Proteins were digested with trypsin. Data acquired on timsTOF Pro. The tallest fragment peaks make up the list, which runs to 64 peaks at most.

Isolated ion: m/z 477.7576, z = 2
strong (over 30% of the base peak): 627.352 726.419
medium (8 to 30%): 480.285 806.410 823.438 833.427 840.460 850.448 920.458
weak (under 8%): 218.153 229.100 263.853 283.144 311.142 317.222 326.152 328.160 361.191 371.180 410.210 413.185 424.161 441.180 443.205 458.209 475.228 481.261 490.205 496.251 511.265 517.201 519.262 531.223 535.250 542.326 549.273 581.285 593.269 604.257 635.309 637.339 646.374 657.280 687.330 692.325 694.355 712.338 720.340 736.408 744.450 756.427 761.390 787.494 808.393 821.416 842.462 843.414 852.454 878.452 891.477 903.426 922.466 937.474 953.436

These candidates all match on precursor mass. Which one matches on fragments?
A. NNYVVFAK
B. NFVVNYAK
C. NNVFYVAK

Answer: C

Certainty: 99%
Ion assignments: 627.352 = y5 | 726.419 = y6 | 480.285 = y4 | 840.460 = y7 | 823.438 = y7-NH3 | 283.144 = int(FY-CO) | 317.222 = y3 | 311.142 = int(FY) | 328.160 = b3 | 410.210 = int(VFY) | 458.209 = b4-NH3 | 720.340 = b6-NH3 | 218.153 = y2 | 475.228 = b4 | 808.393 = b7